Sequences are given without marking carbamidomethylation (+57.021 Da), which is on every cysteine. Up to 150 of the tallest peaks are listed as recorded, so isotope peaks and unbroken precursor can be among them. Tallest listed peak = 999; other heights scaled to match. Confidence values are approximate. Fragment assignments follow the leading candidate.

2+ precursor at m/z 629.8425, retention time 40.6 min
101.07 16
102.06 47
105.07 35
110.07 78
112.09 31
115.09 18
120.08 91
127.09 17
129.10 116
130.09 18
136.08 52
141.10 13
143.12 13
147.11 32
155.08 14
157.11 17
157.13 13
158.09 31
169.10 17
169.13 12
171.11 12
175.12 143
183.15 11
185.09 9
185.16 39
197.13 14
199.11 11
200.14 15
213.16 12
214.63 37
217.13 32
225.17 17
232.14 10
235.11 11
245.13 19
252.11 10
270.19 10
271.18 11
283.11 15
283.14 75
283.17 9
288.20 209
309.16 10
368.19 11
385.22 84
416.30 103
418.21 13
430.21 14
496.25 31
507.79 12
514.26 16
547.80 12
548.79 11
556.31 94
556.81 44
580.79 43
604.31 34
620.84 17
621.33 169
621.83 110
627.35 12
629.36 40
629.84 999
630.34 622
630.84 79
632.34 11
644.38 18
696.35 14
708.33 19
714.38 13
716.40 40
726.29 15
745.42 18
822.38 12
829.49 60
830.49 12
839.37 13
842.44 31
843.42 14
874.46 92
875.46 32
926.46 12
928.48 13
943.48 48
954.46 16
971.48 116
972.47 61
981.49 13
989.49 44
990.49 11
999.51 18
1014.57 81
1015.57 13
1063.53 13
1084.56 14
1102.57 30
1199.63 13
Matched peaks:
ion	m/z
Q immonium	101.07
E immonium	102.06
R-NH3 immonium	112.09
y1-H2O	157.11
y1-NH3	158.09
y1	175.12
b2	270.19
y2-NH3	271.18
y2	288.20
b3-NH3	368.19
b3	385.22
b4-H2O	496.25
b4	514.26
precursor-H2O(2+)	620.84
precursor-NH3(2+)	621.33
precursor-NH3(2+)+i	621.83
b5	627.35
precursor(2+)	629.84
precursor(2+)+i	630.34
precursor(2+)+2i	630.84
b6	714.38
y6	745.42
b7	842.44
y7	874.46
y7+i	875.46
a8	943.48
b8	971.48
b8+i	972.47
y8	989.49
y8+i	990.49
b9	1084.56
y9	1102.57
Sequence: RIDELSQELR - 99%
Formula: C52H91N17O19 | Precursor error: +2.2 ppm | Bonds covered: 9 of 9 | Neutral mass: 1257.670 Da | Order taken from the database: none
Looks chimeric with: FPGQLNADLRK, charge 2, m/z 629.85; its peaks: y1 147.11, b2 245.13, y3 416.30, b4 430.21, y6 716.40, y7 829.49, y9 1014.57

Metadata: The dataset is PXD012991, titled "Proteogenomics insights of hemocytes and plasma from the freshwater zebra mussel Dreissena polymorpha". The biological source of the sample is Dreissena polymorpha. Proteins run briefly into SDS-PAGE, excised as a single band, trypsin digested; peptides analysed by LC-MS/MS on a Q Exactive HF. Digestion protease: trypsin.